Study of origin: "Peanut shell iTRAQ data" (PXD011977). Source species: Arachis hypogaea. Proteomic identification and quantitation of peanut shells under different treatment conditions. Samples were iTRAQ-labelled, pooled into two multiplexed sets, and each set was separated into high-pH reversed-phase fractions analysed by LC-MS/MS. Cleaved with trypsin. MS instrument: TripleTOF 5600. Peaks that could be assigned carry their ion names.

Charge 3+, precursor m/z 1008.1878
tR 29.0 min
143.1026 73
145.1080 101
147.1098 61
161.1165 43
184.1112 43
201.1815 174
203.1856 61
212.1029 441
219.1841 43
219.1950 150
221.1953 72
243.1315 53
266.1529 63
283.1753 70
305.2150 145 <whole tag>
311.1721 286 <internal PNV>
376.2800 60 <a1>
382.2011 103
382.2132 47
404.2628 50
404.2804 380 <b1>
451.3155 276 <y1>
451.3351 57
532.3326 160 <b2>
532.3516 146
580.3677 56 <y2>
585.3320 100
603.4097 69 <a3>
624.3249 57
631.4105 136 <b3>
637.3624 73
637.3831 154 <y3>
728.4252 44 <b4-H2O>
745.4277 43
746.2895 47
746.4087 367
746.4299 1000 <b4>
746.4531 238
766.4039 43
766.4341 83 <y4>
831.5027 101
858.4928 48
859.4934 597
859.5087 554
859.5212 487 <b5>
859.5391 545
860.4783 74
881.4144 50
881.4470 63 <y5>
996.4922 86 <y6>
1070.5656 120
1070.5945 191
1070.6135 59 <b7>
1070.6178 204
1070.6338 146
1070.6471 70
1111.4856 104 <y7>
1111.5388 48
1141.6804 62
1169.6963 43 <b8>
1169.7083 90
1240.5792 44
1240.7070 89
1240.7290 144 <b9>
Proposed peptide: (itraq8)-VQVDIPNVALEGNEEDDDEGEK(itraq8)
Confidence: 99%
Runners-up: none
Mods: an iTRAQ 8-plex tag on the N-terminus and an iTRAQ 8-plex tag on K22 | Chemical formula: C113[13C]14H204N32[15N]2O50 | Precursor error: +17.8 ppm | Matched intensity: 40% | Precursor neutral mass: 3021.542 Da | Order not shown by the fragments: P6-N7, L10-E15